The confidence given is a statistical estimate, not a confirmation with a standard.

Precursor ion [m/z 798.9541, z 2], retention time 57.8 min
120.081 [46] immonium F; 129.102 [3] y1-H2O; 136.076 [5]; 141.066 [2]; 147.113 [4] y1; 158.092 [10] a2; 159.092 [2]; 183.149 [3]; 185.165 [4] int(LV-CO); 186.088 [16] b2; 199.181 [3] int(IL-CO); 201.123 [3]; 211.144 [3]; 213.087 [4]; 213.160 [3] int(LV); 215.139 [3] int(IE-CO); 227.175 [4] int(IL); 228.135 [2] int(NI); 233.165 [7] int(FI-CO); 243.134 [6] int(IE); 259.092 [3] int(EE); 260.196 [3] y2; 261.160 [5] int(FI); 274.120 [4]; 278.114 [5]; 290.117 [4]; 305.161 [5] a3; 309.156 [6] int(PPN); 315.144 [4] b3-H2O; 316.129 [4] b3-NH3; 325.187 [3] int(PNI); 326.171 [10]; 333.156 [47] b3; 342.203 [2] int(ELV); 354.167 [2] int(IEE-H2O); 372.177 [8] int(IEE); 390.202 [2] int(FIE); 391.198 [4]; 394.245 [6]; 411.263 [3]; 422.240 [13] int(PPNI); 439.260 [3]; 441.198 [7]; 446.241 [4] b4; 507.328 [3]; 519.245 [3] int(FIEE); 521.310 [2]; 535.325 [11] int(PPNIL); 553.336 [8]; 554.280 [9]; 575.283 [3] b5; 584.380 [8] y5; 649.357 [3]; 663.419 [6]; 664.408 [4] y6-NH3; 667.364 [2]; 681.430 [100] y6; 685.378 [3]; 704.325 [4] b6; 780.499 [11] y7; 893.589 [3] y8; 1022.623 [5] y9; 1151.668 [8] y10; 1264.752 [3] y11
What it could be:
1. NAFIEELVPPNILK 99%
Mods: none | Formula: C75H121N17O21 | Theoretical neutral mass: 1595.8923 Da | Error: +0.8 ppm | Matched intensity: 79% | Cleavages seen: 10 of 13 | Species: Saccharomyces cerevisiae | Observed mass: 1595.894 Da | Peptide ends: one end was not made by the enzyme | Order taken from the database: N1-A2, P10-I12

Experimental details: Organism of origin: Saccharomyces cerevisiae. The sample: material: affinity-purified protein complexes from cell lysate; medium: YPD rich medium; time: grown to OD600 1.0; extract: anti-FLAG or IgG bead affinity purification, on-bead trypsin digest. The digest was prepared with trypsin. Fragmentation by HCD; spectra measured on Q Exactive HF.